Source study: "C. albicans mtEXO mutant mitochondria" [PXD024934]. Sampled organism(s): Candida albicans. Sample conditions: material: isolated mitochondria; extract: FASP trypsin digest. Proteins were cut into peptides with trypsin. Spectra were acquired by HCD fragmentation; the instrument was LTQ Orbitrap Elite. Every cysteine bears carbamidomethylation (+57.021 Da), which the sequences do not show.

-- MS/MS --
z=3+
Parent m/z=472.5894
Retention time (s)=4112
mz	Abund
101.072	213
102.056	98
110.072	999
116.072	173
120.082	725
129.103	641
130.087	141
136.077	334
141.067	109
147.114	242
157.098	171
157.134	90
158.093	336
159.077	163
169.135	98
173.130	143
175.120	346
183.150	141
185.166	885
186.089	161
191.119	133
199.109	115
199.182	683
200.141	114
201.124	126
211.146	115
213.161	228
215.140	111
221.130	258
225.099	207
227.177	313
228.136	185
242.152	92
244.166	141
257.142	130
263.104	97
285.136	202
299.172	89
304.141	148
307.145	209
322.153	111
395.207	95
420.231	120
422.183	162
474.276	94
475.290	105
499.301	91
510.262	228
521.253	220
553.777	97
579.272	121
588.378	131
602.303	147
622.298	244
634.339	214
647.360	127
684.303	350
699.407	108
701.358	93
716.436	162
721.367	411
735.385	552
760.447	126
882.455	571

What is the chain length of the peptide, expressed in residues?
12 amino acid residues.

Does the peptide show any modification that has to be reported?
The answer is no.

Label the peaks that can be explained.
y1 +R 175.12 | y3 +CS 422.18 | y4 +V 521.25 | y5 +I 634.34 | y6 +T 735.39 | y7 +F 882.46 | y8(2+) +H 510.26 | y9(2+) +S 553.78 | y10(2+) +P 602.30 | b2 +VL 213.16 | y1-NH3 158.09 | a2 185.17 | internal PSH-H2O 304.14 | internal PSH 322.15 | immonium H 110.07 | immonium F 120.08

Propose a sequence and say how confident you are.
- VLPSHFTIVCSR - 0.99

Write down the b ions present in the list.
b2.